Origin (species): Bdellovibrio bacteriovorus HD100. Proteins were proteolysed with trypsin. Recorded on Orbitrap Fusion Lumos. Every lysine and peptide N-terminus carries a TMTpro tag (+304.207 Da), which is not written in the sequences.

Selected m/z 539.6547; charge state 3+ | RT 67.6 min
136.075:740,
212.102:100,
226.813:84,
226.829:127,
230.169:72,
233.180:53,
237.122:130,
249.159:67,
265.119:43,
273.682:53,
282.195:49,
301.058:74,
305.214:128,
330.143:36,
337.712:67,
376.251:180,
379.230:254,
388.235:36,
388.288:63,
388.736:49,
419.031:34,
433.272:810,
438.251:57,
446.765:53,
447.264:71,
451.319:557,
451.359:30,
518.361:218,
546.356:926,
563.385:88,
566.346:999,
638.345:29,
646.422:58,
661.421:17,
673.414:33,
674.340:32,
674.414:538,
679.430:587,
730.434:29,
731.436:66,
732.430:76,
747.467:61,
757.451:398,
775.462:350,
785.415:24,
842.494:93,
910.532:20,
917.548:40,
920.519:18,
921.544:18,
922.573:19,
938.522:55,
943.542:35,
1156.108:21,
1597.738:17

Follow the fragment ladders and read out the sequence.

Precursor (3+) at m/z 539.6547: neutral mass 1615.942 Da.

Series: y; read from: C-terminus; start: water plus a proton (19.018):
y1 451.319: +432.301 = K(+304.21)
y2 566.346: +115.027 = D
y3 679.430: +113.084 = L/I
y4 842.494: +163.064 = Y
y5 943.542: +101.048 = T
MH+ minus the last y ion: 673.41 = residues left unassigned

b ions read from the N-terminal end; the starting point is a proton (1.007):
b1 376.251: +375.244 = A with the terminal +304.21
b2 433.272: +57.021 = G
b3 546.356: +113.084 = L/I
b4 674.414: +128.058 = Q
b5 775.462: +101.048 = T
b6 938.522: +163.060 = Y
Whole peptide (MH+, less water) minus the last b ion: 660.42 = residues left unassigned

Peptide matched to the spectrum: AGLQTYLDK, computed mass 1615.943 Da. The ladders do not distinguish L from I.

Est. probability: 0.99
Explained peaks: y2 = 566.346, b3 = 546.356, b2 = 433.272, imm Y = 136.075, y3 = 679.430, y1 = 451.319, b4 = 674.414, b5-H2O = 757.451, b5 = 775.462, a3 = 518.361, b1 = 376.251, internal TY-CO = 237.122, whole tag = 305.214, y4 = 842.494, a5 = 747.467, a4 = 646.422, b6 = 938.522, internal TY = 265.119, y5 = 943.542, a6 = 910.532, b6-H2O = 920.519, y3-H2O = 661.421